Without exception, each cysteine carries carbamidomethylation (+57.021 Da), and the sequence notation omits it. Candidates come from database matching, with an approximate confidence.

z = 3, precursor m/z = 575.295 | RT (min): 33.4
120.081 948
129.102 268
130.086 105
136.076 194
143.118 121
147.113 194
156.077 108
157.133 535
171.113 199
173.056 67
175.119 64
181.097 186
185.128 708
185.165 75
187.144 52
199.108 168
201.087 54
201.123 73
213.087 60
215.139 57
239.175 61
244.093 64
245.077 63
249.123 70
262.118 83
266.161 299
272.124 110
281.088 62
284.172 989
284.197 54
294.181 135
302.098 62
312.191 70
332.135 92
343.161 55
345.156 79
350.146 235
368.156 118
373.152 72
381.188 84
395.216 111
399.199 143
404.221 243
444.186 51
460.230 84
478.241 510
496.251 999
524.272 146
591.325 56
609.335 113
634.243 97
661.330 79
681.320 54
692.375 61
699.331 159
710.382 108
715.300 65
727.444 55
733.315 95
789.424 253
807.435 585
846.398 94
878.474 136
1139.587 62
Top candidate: IAVGDEGGFAPTLPN[Deamidated]HK
Estimated confidence: confident, 99%
Intensity explained: 86%; Bonds covered: 12 of 16; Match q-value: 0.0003; Precursor neutral mass: 1722.863 Da; Residues the ladder does not order: I1-A2, G4-E6
Peak labels:
147.113 y1 +K
284.172 y2 +H
399.199 y3 +N[Deamidated]
496.251 y4 +P
609.335 y5 +L
710.382 y6 +T
807.435 y7 +P
404.221 y7 2+
878.474 y8 +A
1139.587 y11 +GGF
185.128 b2 +IA
284.197 b3 +V
699.331 b8
846.398 b9 +F
129.102 y1-H2O
130.086 y1-NH3
266.161 y2-H2O
381.188 y3-H2O
478.241 y4-H2O
692.375 y6-H2O
789.424 y7-H2O
395.216 y7-H2O 2+
681.320 b8-H2O
157.133 a2
143.118 int. AV-CO
171.113 int. AV
173.056 int. GD
181.097 int. PT-H2O
187.144 int. TL-CO
199.108 int. PT
213.087 int. PN[Deamidated]
215.139 int. TL
244.093 int. EGG
245.077 int. DE
262.118 int. GGF
272.124 int. VGD
294.181 int. PTL-H2O
302.098 int. GDE
312.191 int. PTL
343.161 int. AVGD
350.146 int. PN[Deamidated]H
524.272 int. PTLPN[Deamidated]
661.330 int. PTLPN[Deamidated]H
120.081 immonium F

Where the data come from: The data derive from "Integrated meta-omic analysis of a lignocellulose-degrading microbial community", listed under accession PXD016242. Sample conditions: organism: SEM1b microbial consortium (Ruminiclostridium thermocellum, Coprothermobacter proteolyticus, Methanothermobacter thermautotrophicus and others); material: cells from culture; medium: spruce cellulose medium; time: 23 h. The proteins were cleaved with trypsin. Instrument: Q Exactive (fragmentation by HCD).